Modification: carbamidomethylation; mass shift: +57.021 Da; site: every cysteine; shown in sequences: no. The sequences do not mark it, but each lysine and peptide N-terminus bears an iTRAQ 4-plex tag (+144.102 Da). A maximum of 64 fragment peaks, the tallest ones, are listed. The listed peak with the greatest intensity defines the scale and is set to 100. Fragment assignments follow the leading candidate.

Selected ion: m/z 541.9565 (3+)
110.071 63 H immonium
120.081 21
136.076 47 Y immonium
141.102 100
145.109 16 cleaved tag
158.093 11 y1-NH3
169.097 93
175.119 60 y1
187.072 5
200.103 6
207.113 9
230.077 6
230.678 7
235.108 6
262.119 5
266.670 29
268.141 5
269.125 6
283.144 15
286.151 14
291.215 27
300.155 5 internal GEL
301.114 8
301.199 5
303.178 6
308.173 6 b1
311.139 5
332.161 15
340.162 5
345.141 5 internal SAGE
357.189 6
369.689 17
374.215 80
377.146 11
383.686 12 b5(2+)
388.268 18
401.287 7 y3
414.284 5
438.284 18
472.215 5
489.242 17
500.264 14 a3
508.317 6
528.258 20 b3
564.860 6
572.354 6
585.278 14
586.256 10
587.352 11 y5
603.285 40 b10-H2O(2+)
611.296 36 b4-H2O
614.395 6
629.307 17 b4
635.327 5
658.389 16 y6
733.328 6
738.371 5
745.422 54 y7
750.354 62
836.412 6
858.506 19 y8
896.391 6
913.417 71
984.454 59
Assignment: YGYTHLSAGELLR (confidence 0.99)
Theoretical neutral mass: 1622.8538 Da
Precursor mass error: -3.8 ppm
Matched intensity: 35%
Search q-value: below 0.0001
Protein match: UMP-CMP kinase (Cmpk1, Q9DBP5)
Position in protein: 27-39
Precursor neutral mass: 1622.848 Da
Order not fixed by the main ion series: G2-Y3, G9-E10

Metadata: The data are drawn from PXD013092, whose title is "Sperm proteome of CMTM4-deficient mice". This sample is of Mus musculus origin. The sample: material: sperm; itraq mix: Cmtm4 knockout and wild type. Digestion protease: trypsin. Acquisition was done on Q Exactive.